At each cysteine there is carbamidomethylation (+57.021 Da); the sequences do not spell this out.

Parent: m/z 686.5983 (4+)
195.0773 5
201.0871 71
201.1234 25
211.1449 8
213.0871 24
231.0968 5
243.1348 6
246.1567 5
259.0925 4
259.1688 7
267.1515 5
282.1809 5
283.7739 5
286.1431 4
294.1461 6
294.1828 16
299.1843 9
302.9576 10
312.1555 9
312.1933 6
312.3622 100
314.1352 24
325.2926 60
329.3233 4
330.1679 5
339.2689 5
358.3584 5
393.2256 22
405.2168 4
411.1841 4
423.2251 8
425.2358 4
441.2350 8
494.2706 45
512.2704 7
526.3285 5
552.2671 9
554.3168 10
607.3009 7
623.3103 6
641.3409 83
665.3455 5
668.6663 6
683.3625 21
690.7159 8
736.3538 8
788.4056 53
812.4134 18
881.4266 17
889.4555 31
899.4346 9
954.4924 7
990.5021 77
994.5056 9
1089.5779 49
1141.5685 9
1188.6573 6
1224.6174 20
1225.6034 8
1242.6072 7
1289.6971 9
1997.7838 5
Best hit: [+42.0106]-AAEPLTELEESIETVVTTFFTFAR
Confidence: 99%
Close rivals: n/a
PTMs: acetylation on the N-terminus
Elemental formula: C125H191N27O42
Error: +0.0 ppm
Explained intensity: 62%
Source protein: Protein S100-A13 (S100A13, Q99584)
Measured neutral mass: 2742.364 Da
Explained peaks:
246.1567 y(2)+
393.2256 y(3)+
494.2706 y(4)+
641.3409 y(5)+
788.4056 y(6)+
889.4555 y(7)+
990.5021 y(8)+
1089.5779 y(9)+
1188.6573 y(10)+
1289.6971 y(11)+
314.1352 b(3)+
411.1841 b(4)+
607.3009 b(6)-H2O+
736.3538 b(7)-H2O+
286.1431 a(3)+
201.0871 AE internal
201.1234 SI internal
211.1449 PL internal
213.0871 TE-H2O internal
231.0968 TE internal
243.1348 EL internal
259.0925 EE internal
294.1828 PLT-H2O internal
312.1555 ESI-H2O internal
312.1933 PLT internal
330.1679 ESI internal
441.2350 EPLT internal
554.3168 PLTEL internal
683.3625 PLTELE internal

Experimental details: Sample: Homo sapiens. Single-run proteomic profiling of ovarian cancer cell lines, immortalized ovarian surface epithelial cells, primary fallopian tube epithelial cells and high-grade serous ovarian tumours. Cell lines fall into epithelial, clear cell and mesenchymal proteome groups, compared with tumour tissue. Conditions of this sample: material: high-grade serous ovarian tumour tissue; clinical group: high-grade serous ovarian cancer. The peptides come from proteins digested with trypsin. Fragmentation mode: HCD.